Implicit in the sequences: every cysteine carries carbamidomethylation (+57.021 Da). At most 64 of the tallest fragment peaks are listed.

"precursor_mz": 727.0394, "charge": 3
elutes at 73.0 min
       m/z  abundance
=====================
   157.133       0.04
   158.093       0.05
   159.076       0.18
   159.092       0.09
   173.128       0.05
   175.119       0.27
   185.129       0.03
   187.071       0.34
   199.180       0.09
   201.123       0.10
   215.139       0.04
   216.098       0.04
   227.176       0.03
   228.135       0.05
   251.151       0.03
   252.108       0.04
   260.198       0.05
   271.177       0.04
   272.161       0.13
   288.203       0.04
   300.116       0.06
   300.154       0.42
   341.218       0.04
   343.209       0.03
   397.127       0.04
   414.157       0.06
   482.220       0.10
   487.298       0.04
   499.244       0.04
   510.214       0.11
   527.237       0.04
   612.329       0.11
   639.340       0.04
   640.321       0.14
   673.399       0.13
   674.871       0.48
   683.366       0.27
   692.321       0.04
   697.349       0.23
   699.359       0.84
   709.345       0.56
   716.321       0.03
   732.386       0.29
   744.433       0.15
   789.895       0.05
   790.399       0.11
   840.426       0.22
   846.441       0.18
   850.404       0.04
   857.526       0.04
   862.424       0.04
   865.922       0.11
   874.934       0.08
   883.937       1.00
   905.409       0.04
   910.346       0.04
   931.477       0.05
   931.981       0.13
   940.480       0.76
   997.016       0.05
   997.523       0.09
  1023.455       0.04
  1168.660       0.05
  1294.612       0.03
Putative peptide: DAILSTDDYGRDLASVQALR
P(correct): 0.99
Backbone bonds with an ion: 13 of 19
Protein match: Uncharacterized protein (DPMN_194383, A0A9D3Y057)
Residues: 158-177
Measured neutral mass: 2178.096 Da
Peak identities:
| m/z | ion |
|---|---|
| 157.133 | int AI-28 |
| 158.093 | y1-17 |
| 159.076 | a2 |
| 173.128 | int LS-28 |
| 175.119 | y1 |
| 185.129 | int AI |
| 187.071 | b2 |
| 199.180 | int IL-28 |
| 201.123 | int LS |
| 227.176 | int IL |
| 228.135 | int VQ |
| 271.177 | y2-17 |
| 272.161 | a3 |
| 288.203 | y2 |
| 300.154 | b3 |
| 487.298 | y4 |
| 673.399 | y6 |
| 674.871 | y12^2 |
| 732.386 | y13^2 |
| 744.433 | y7 |
| 789.895 | y14^2 |
| 840.426 | y15^2 |
| 857.526 | y8 |
| 874.934 | y16-18^2 |
| 883.937 | y16^2 |
| 931.477 | y17-18^2 |
| 940.480 | y17^2 |
| 997.016 | y18^2 |
| 997.523 | y18^2 isotope |

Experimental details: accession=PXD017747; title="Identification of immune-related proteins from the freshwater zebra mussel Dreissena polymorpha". Sample: Dreissena polymorpha. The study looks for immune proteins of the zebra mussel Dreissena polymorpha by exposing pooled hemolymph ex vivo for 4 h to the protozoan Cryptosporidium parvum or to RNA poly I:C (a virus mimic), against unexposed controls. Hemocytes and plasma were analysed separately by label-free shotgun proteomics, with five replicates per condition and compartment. Proteins were proteolysed with trypsin. Spectra were acquired on Q Exactive HF.